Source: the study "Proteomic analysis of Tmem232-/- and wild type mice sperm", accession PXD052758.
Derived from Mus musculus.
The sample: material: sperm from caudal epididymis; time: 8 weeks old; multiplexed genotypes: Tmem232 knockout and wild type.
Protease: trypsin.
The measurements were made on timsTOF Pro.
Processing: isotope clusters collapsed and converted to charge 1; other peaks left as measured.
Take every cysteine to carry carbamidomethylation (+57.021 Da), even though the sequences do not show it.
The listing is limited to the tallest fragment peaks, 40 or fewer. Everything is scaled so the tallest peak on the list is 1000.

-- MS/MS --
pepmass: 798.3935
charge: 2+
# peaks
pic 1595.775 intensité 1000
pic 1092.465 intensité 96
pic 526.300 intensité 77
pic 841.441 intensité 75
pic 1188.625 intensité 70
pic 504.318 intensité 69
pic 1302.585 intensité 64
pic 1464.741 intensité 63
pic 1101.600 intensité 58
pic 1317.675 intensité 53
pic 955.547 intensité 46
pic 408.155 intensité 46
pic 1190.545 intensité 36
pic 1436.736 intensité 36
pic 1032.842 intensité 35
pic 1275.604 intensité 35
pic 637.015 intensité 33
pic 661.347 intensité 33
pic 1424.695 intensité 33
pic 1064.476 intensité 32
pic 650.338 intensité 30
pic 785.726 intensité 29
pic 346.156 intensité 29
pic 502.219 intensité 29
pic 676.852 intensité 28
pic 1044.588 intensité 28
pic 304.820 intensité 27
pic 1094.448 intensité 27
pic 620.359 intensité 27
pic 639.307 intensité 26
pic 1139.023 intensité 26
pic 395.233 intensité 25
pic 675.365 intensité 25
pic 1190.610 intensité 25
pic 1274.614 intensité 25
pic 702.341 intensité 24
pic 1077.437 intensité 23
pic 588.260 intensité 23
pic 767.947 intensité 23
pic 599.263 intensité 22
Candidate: MFESFIESVPLFK with a sodium ion in place of a proton (+21.982 Da) (unlocalised) (prob. 90%)
Observed mass: 1594.772 Da
Peak annotations: 408.155 [b3], 504.318 [y4], 650.338 [y11-H2O++], 841.441 [y7], 1064.476 [a9], 1092.465 [b9], 1101.600 [y9], 1188.625 [y10], 1274.614 [a11], 1302.585 [b11], 1317.675 [y11], 1464.741 [y12], 1595.775 [parent]